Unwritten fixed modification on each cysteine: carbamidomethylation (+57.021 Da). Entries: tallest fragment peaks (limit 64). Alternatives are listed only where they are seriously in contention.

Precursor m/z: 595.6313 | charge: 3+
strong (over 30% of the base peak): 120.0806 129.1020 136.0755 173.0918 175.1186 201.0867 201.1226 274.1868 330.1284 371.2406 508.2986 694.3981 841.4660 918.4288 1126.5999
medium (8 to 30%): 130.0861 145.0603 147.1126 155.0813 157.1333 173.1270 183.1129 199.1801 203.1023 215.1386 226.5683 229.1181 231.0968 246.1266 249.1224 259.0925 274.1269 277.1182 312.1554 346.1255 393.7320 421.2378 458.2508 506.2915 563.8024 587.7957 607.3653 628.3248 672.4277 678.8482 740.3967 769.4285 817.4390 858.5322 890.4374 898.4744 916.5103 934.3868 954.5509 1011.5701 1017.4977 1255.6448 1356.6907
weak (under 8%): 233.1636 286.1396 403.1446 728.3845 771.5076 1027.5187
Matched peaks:
ion	m/z
imm. F	120.08
a2	173.09
internal VT-CO	173.13
y1	175.12
internal VT-H2O	183.11
b2	201.09
internal VT	201.12
internal TE-CO	203.10
internal EV	229.12
internal TE	231.10
internal EE	259.09
y2	274.19
internal DGL	286.14
b3	330.13
internal TED	346.13
y3	371.24
internal TEDG	403.14
y7++	421.24
y9++	506.29
y4	508.30
y10++	563.80
y5	607.37
y11++	628.32
y12++	678.85
y6	694.40
y13++	728.38
y7	841.47
y8	954.55
y9	1011.57
y10	1126.60
y11	1255.64
y12	1356.69
Peptide: AEEVTEDGLFSVHPVR, 99%
Formula: C78H121N21O27
Calculated mass: 1783.8741 Da
Error: -1.1 ppm
Matched intensity: 64%
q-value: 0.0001
Source protein: NADH:ubiquinone oxidoreductase 24 kD subunit (Ferpe_1121, H9UCH9)
Position in protein: 109-124
Organism: Fervidobacterium pennivorans

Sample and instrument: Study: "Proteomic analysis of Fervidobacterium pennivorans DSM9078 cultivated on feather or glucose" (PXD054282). The sample under study is from Fervidobacterium pennivorans DSM 9078. Sample details: strain: DSM 9078; genome: CP003260. Digestion enzyme: trypsin. What were the spectra measured on? Orbitrap Exploris 480.